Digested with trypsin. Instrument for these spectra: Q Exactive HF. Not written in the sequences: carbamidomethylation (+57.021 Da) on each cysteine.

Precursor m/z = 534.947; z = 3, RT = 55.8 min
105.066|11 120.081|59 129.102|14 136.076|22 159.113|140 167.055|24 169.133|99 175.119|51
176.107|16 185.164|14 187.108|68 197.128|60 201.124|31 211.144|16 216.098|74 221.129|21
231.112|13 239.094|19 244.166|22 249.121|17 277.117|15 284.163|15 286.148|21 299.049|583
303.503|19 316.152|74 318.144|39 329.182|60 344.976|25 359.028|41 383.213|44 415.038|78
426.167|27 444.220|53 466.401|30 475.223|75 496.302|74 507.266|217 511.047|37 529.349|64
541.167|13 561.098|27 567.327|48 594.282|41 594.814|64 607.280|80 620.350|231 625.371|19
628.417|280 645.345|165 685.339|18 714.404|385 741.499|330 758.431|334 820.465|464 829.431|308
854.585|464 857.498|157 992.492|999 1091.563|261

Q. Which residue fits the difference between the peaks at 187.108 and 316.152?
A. The gap amounts to 129.044; the matching residue is glutamate (E) at residue mass 129.043.

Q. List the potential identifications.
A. SVEVPVYDFALHAR
How sure: 0.99
Also possible: none

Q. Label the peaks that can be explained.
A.
  120.081 immonium F
  136.076 immonium Y
  159.113 a2
  175.119 y1
  187.108 b2
  316.152 b3
  383.213 y3
  426.167 internal YDF
  496.302 y4
  594.814 y10^2
  714.404 y6
  829.431 y7
  992.492 y8
  1091.563 y9

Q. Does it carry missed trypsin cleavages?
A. No missed cleavages.

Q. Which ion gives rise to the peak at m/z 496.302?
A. m/z 496.302 represents y4, namely the last 4 residues (LHAR), charge 1+.

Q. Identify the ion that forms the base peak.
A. The ion at m/z 992.492 is y8, corresponding to the last 8 residues (YDFALHAR), charge 1+.

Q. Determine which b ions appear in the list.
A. b2 and b3.